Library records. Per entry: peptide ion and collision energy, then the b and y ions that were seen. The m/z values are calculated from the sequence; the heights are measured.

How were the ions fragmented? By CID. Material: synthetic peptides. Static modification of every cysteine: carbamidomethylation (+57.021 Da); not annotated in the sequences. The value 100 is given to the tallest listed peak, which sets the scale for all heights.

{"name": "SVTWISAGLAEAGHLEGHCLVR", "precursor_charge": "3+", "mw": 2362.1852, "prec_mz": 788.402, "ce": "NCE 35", "mz": [274.155,274.187,288.155,371.195,387.271,435.716,474.235,492.258,547.302,560.788,587.319,589.298,624.817,674.351,684.361,689.338,724.857,741.382,745.388,747.391,781.399,802.409,809.910,811.912,840.423,845.428,870.425,888.944,915.493,945.486,986.531,1038.526,1045.510,1089.050,1095.044,1115.573,1120.568,1138.584,1177.589,1186.610,1243.632,1248.627,1377.669,1380.691,1448.706,1493.775], "rel_int": [1,1,4,1,1,1,3,1,2,5,5,4,4,5,1,10,16,6,11,6,3,1,34,2,2,19,2,100,2,65,4,28,2,48,2,1,1,1,1,1,1,1,1,1,1,1], "ann": ["y4^2","y2","b3","y6^2","y3","y7^2","b4","y8^2","y4","y9^2","b5","y10^2","y11^2","b6","y5","y12^2","y13^2","y6","b7","b15^2","y14^2","b8","y15^2","b16^2","b17^2","y16^2","y7","y17^2","b9","y18^2","b10","y19^2","b20^2","y20^2","b21^2","b11","y9","y21^2","y10","b12","b13","y11","y12","b14","y13","b15"]}

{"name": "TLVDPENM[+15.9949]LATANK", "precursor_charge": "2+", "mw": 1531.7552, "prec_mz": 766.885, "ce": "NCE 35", "mz": [215.139,261.156,314.207,332.193,382.702,429.234,433.241,504.245,504.278,526.287,552.771,610.285,617.362,655.330,659.819,716.361,769.373,878.440,916.408,1007.483,1029.492,1100.529,1104.535,1201.577,1219.562,1272.614,1318.631,1386.657,1431.715], "rel_int": [1,4,7,7,1,21,21,10,10,1,86,32,6,3,29,4,1,8,4,4,6,15,100,8,57,5,15,3,1], "ann": ["b2","y2","b3","y3","y7^2","b4","y4","y9^2","y5","b5","y10^2","y11^2","y6","b6","y12^2","y13^2","b7","y8","b8","y9","b9","b10","y10","b11","y11","b12","y12","b13","y13"]}

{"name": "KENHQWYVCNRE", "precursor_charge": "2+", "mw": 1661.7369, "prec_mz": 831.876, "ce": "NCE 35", "mz": [258.145,304.162,372.188,412.196,418.204,509.247,578.235,623.277,637.305,646.285,677.304,680.299,703.307,758.349,767.828,823.385,840.367,986.448,1026.446,1085.516,1154.505,1245.547,1291.564,1359.590,1405.607,1515.691,1534.649], "rel_int": [1,2,5,1,6,27,44,1,34,9,48,4,18,73,55,100,50,17,100,25,57,5,21,7,24,1,5], "ann": ["b2","y2","b3","b6^2","y3","b4","y4","b9^2","b5","y9^2","y5","b10^2","y10^2","b11^2","y11^2","b6","y6","b7","y7","b8","y8","b9","y9","b10","y10","b11","y11"]}

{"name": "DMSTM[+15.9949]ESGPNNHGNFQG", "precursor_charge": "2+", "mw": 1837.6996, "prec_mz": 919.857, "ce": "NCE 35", "mz": [334.107,351.166,435.154,444.191,465.209,521.228,522.231,582.190,629.266,659.245,659.290,702.784,711.232,744.778,753.307,773.333,796.823,798.264,818.312,855.286,862.344,882.341,952.339,984.428,1041.450,1066.382,1128.482,1180.425,1257.524,1317.483,1374.505,1404.560,1488.548,1505.607,1592.639,1635.616], "rel_int": [3,7,1,1,7,2,2,6,5,15,15,14,15,11,26,17,56,26,30,41,30,100,2,41,56,7,44,2,19,5,2,9,19,2,1,17], "ann": ["b3","y3","b4","y8^2","y4","y10^2","y5","b5","y12^2","b12^2","y6","y13^2","b6","b14^2","y14^2","y7","y15^2","b7","b15^2","b8","y16^2","b16^2","b9","y9","y10","b10","y11","b11","y12","b12","b13","y13","b14","y14","y15","b15"]}

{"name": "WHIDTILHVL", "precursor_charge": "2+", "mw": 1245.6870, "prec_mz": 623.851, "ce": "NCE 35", "mz": [231.170,324.146,327.156,348.226,368.229,383.698,437.230,440.240,462.282,481.313,508.769,530.811,552.257,558.303,594.397,653.304,695.445,766.388,810.472,879.472,923.556,1016.531,1060.615,1115.600], "rel_int": [2,40,1,1,8,1,16,1,1,5,100,20,5,85,4,2,4,6,17,17,42,6,1,1], "ann": ["y2","b2","b5^2","y6^2","y3","b6^2","b3","b7^2","y8^2","y4","b8^2","y9^2","b4","b9^2","y5","b5","y6","b6","y7","b7","y8","b8","y9","b9"]}

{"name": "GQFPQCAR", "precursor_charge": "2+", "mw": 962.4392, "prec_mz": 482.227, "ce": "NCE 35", "mz": [175.119,186.087,246.156,267.626,316.153,333.156,389.687,406.187,430.208,453.716,534.245,558.267,631.298,718.298,778.366,789.335], "rel_int": [2,32,2,1,6,42,58,4,1,1,2,3,100,1,57,3], "ann": ["y1","b2","y2","y4^2","y5^2","b3","y6^2","y3","b4","y7^2","y4","b5","y5","b6","y6","b7"]}

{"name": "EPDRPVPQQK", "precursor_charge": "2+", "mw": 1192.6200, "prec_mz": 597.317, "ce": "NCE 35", "mz": [227.103,275.171,342.130,347.680,396.206,403.230,426.756,484.270,498.231,500.283,524.265,532.796,694.352,696.404,791.405,852.505,919.463,967.532,1047.522,1064.585], "rel_int": [1,8,1,1,1,2,36,16,5,76,9,100,45,9,3,9,13,1,12,1], "ann": ["b2","y2","b3","b6^2","b7^2","y3","y7^2","y8^2","b4","y4","b9^2","y9^2","b6","y6","b7","y7","b8","y8","b9","y9"]}

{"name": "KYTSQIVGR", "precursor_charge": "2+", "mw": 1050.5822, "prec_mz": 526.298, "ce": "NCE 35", "mz": [175.119,232.140,286.679,292.166,330.195,331.209,361.198,393.213,439.243,444.293,462.251,480.245,572.352,608.304,659.383,721.388,760.431,820.456,877.478,923.495], "rel_int": [4,9,1,15,1,12,1,4,1,16,4,2,10,2,34,4,100,6,2,92], "ann": ["y1","y2","y5^2","b2","y6^2","y3","b6^2","b3","b8^2","y4","y8^2","b4","y5","b5","y6","b6","y7","b7","b8","y8"]}

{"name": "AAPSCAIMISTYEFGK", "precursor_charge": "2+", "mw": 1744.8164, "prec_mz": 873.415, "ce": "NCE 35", "mz": [327.166,351.203,480.245,487.197,538.260,558.234,630.321,643.309,671.318,710.336,744.356,753.852,802.359,802.378,831.388,837.897,915.443,944.472,1002.475,1075.513,1103.522,1188.597,1259.634,1266.586,1395.628,1419.665,1506.697,1542.697,1599.718,1603.750], "rel_int": [1,2,2,1,1,2,1,3,7,1,5,1,100,100,20,1,13,8,2,14,1,5,3,1,2,1,1,2,1,1], "ann": ["b4","y3","y4","b5","y9^2","b6","y11^2","y5","b7","y12^2","y6","y13^2","b8","y14^2","y7","y15^2","b9","y8","b10","y9","b11","y10","y11","b12","b13","y12","y13","b14","b15","y14"]}

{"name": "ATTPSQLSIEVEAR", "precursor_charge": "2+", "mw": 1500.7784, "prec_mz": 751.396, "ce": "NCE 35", "mz": [246.156,274.140,371.193,375.199,458.225,458.759,474.267,522.788,566.304,586.283,603.310,614.830,665.354,699.367,715.878,716.394,786.399,803.426,899.483,916.510,1028.526,1044.568,1127.594,1131.600,1228.653,1256.637,1327.674,1329.701,1430.749], "rel_int": [2,1,1,6,1,1,5,1,1,2,12,100,44,4,1,7,1,22,2,13,2,4,2,3,19,2,1,1,1], "ann": ["y2","b3","b4","y3","b5","y8^2","y4","y9^2","y10^2","b6","y5","y11^2","y12^2","b7","y13^2","y6","b8","y7","b9","y8","b10","y9","b11","y10","y11","b12","b13","y12","y13"]}

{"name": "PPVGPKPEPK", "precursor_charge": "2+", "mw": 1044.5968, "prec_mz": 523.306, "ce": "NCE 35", "mz": [147.113,195.113,244.166,294.181,337.205,348.208,351.203,373.208,376.719,401.727,426.253,448.255,450.253,470.261,474.779,576.350,598.356,673.403,695.409,752.430,802.446,851.499,899.499,948.551], "rel_int": [1,1,40,3,1,1,3,1,2,3,4,1,9,5,53,11,1,2,4,11,100,7,2,13], "ann": ["y1","b2","y2","b3","b7^2","y6^2","b4","y3","y7^2","b8^2","y8^2","b5","b9^2","y4","y9^2","b6","y5","b7","y6","y7","b8","y8","b9","y9"]}

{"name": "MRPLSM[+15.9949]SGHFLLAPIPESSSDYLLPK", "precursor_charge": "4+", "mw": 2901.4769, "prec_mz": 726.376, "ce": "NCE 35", "mz": [244.166,288.149,293.163,357.250,366.680,385.202,410.196,425.211,461.748,462.906,470.334,486.585,498.286,505.264,507.236,518.935,556.630,569.785,580.771,585.318,588.981,618.311,633.397,637.313,674.853,676.366,690.017,693.855,719.027,732.353,748.424,777.900,802.407,811.724,815.440,819.385,834.442,835.456,840.101,872.452,876.407,922.488,924.486,945.517,947.489,991.005,1009.520,1013.466,1014.046,1078.037,1135.551,1138.563,1160.534,1235.615,1259.649,1273.618,1273.625,1330.167,1386.702], "rel_int": [5,1,1,4,1,1,1,1,1,1,1,2,1,1,1,5,1,1,1,1,1,61,1,3,1,1,1,9,1,1,3,1,1,7,1,1,100,33,1,1,1,4,1,1,3,1,3,1,1,1,1,1,1,5,1,3,3,1,1], "ann": ["y2","b2","b5^2","y3","b6^2","b3","b7^2","b11^3","y8^2","b12^3","y4","b13^3","b4","y9^2","b9^2","b14^3","b15^3","y10^2","b10^2","b5","b16^3","y11^2","y5","b11^2","y12^2","y18^3","b19^3","b12^2","b20^3","b6","y6","b14^2","y22^3","b22^3","y15^2","b7","b15^2","y7","y23^3","y24^3","b8","y8","y25^3","y17^2","b17^2","b18^2","y9","b9","y18^2","b20^2","b21^2","y10","b10","y11","y23^2","b11","b23^2","b24^2","b12"]}

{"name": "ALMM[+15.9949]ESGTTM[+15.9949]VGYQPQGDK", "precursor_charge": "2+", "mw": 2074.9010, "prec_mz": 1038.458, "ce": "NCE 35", "mz": [316.169,319.161,447.220,463.204,496.246,544.273,592.247,620.287,672.331,679.279,736.300,742.838,807.359,835.394,837.348,880.877,892.416,938.396,946.397,991.484,1085.431,1138.520,1184.500,1239.567,1241.521,1340.615,1397.637,1404.584,1484.669,1532.643,1613.711,1629.696,1757.754,1760.747,1814.776,1891.787,1929.803], "rel_int": [1,8,2,3,2,100,4,2,26,6,3,2,1,13,8,10,94,6,17,33,8,20,32,15,12,10,13,21,16,68,5,2,7,1,1,1,2], "ann": ["b3","y3","y4","b4","y9^2","y5","b5","y11^2","y6","b6","b7","y14^2","y15^2","y7","b8","y16^2","y8","b9","y17^2","y9","b10","y10","b11","y11","b12","y12","y13","b13","y14","b14","y15","b15","b16","y16","b17","y17","b18"]}